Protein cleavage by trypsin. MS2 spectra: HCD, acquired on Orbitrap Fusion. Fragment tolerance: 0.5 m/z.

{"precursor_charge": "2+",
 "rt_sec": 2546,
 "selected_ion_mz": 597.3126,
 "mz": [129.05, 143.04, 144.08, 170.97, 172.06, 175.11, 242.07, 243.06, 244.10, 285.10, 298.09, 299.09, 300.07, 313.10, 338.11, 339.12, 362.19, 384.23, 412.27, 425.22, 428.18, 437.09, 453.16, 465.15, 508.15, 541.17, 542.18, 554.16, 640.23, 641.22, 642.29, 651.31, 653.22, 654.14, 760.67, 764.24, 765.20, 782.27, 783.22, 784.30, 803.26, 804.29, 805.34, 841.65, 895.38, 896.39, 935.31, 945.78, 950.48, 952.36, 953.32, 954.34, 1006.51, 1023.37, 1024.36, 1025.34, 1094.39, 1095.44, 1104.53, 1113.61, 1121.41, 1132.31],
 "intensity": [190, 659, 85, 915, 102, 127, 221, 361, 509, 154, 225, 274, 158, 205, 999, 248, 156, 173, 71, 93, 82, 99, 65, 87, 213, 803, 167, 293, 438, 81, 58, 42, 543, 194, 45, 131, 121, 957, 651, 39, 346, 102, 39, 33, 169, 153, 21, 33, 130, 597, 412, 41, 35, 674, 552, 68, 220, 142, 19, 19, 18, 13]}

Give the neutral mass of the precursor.
Applying (m/z − 1.00728) × 2 yields 1192.611 Da.

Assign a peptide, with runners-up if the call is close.
1. VAAGIEVTDYR: 0.99

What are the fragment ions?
[(175.11, "y_1"), (338.11, "y_2"), (453.16, "y_3"), (554.16, "y_4"), (653.22, "y_5"), (782.27, "y_6"), (895.38, "y_7"), (952.36, "y_8"), (1023.37, "y_9"), (1094.39, "y_10"), (170.97, "b_2"), (242.07, "b_3"), (299.09, "b_4"), (412.27, "b_5"), (541.17, "b_6"), (640.23, "b_7"), (764.24, "y_6-H2O"), (935.31, "y_8-NH3"), (1006.51, "y_9-NH3"), (143.04, "a_2"), (542.18, "b_6 M+1"), (641.22, "b_7 M+1"), (654.14, "y_5 M+1"), (953.32, "y_8 M+1"), (1024.36, "y_9 M+1"), (1095.44, "y_10 M+1")]

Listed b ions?
b2, b3, b4, b5, b6 and b7.

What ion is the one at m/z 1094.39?
m/z 1094.39 represents y_10, namely the last 10 residues (AAGIEVTDYR), charge 1+.